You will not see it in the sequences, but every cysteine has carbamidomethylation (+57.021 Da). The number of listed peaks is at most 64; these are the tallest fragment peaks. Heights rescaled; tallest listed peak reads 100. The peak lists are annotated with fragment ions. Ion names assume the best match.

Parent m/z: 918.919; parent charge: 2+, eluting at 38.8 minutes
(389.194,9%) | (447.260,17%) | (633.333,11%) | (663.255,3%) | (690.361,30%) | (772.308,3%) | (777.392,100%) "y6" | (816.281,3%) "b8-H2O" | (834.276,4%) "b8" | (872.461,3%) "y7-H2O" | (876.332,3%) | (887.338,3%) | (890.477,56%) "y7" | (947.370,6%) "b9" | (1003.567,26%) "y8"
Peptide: NEGST[+79.9663]GHAILCDNLKK [less likely, 35%] or NEGS[+79.9663]TGHAILCDNLKK [less likely, 20%]
Positional isomers that this scan does not fully resolve.
Measured neutral mass: 1835.823 Da

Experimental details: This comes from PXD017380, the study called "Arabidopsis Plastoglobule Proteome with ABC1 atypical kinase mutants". In terms of species, the sample is from Arabidopsis thaliana. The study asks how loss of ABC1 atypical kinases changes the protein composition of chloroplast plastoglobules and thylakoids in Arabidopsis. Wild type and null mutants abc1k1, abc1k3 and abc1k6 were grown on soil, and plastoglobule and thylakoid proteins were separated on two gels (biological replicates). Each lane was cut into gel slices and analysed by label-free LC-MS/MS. Digested with trypsin. Analysis was carried out on Q Exactive.